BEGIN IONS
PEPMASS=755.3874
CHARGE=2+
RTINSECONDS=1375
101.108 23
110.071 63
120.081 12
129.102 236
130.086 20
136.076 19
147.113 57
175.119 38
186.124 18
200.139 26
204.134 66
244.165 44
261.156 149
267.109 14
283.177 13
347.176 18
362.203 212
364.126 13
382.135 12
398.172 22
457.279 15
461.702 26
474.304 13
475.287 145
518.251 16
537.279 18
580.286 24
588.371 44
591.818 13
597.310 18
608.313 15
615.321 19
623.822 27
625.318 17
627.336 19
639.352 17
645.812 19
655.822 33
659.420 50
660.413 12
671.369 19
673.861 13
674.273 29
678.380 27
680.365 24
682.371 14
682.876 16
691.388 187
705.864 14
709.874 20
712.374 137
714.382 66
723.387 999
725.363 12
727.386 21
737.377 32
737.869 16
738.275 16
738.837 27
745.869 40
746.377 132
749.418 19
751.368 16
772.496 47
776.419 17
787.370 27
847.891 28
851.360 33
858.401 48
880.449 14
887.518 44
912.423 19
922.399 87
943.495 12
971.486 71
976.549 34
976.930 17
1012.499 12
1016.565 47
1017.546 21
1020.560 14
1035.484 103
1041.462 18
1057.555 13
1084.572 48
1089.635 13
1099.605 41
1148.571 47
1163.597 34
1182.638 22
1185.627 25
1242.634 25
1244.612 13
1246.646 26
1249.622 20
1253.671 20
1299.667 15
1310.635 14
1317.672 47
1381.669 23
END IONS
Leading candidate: KAM(ox)M(ox)EDIAILTGGK
Assignment confidence: confident
Calculated mass: 1508.7579 Da
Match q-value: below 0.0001
Identified fragments:
101.11,a1
129.10,y1-H2O
130.09,y1-NH3
147.11,y1
186.12,y2-H2O
200.14,b2
204.13,y2
261.16,y3
283.18,b3-CH4SO
347.18,b3
362.20,y4
457.28,y5-H2O
461.70,b8^2
475.29,y5
518.25,b9^2
588.37,y6
623.82,y12-CH4SO^2
625.32,b11^2
655.82,y12^2
723.39,precursor-CH4SO^2
738.28,b6
746.38,precursor-H2O^2
772.50,y8
787.37,b7-CH4SO
851.36,b7
858.40,b8-CH4SO
887.52,y9
922.40,b8
971.49,b9-CH4SO
1016.57,y10
1035.48,b9
1084.57,b10-CH4SO
1099.61,y11-CH4SO
1148.57,b10
1163.60,y11
1242.63,b12-CH4SO
1249.62,b11
1299.67,b13-CH4SO
1310.64,y12
1317.67,y13-CH4SO
1381.67,y13

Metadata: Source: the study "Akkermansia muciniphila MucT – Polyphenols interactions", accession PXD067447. Material from Akkermansia muciniphila ATCC BAA-835 was analysed. Conditions of this sample: strain: MucT (ATCC BAA-835); material: cells; medium: basal medium; treatment: vehicle control; time: 21 h. Digestion enzyme: trypsin. Instrument and fragmentation method: Orbitrap Exploris 480, HCD.